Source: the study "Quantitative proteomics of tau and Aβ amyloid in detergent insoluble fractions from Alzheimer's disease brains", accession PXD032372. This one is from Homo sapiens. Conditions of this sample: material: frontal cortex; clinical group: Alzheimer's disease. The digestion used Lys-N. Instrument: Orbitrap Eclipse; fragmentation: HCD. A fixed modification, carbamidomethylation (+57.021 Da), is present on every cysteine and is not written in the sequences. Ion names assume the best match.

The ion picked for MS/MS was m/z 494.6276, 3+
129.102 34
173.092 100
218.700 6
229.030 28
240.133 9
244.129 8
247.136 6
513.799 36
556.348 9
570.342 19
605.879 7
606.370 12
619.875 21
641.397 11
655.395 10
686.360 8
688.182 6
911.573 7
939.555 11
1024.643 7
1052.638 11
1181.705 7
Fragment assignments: 173.092 y2; 240.133 b2-H2O; 244.129 y3; 513.799 b9++; 570.342 b10++; 619.875 b11++; 655.395 b12++
Potential peptides:
1) KELSDIALRIVAPG | very likely, 90%
Formula: C66H116N18O20; Calculated mass: 1480.8613 Da; Share of listed intensity explained: 55%; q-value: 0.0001; Protein: Fructose-bisphosphate aldolase C (ALDOC, P09972); Species: Homo sapiens; Observed mass: 1480.861 Da